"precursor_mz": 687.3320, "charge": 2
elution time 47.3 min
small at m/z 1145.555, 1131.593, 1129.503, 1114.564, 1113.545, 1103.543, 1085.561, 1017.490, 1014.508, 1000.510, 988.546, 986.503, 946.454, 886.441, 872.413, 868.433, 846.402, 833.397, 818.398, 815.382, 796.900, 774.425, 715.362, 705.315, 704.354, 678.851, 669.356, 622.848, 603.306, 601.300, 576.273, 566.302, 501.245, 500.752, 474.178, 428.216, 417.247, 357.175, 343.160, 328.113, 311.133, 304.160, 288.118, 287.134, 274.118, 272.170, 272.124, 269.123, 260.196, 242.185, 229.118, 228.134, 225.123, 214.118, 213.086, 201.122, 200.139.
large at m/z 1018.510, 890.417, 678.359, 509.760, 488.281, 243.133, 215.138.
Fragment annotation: a2+ (201.12) | b2+ (229.12) | b3+ (357.18) | b4+ (428.22) | y4-H2O+ (501.25) | y5+ (576.27) | b6+ (669.36) | y6+ (705.32) | y7+ (818.40) | y8+ (946.45) | y9+ (1017.49) | y10+ (1145.56)
Best match: DLQAQLEGTENR, probable
Formula: C55H92N18O23; Precursor mass error: -6.4 ppm; Share of listed intensity explained: 14%; Cleavages seen: 6 of 11; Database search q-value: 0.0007; Residues whose order the peaks leave open: D1-L2, G8-R12

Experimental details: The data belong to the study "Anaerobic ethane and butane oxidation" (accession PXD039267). Cell pellets washed in PBS, lysed in 5% SDS with DTT, alkylated with iodoacetamide, S-Trap digestion; nanoLC-MS/MS on Q Exactive HF-X; searched against closed MAGs in Proteome Discoverer. The sample: organism: enrichment culture dominated by Candidatus Alkanivorans nitratireducens; material: enrichment culture cells; treatment: butane and nitrate; time: Phase 2 (nitrite reduction after nitrate depletion); setting: anaerobic bioreactor. Protease used: trypsin. Ion dissociation was performed by HCD.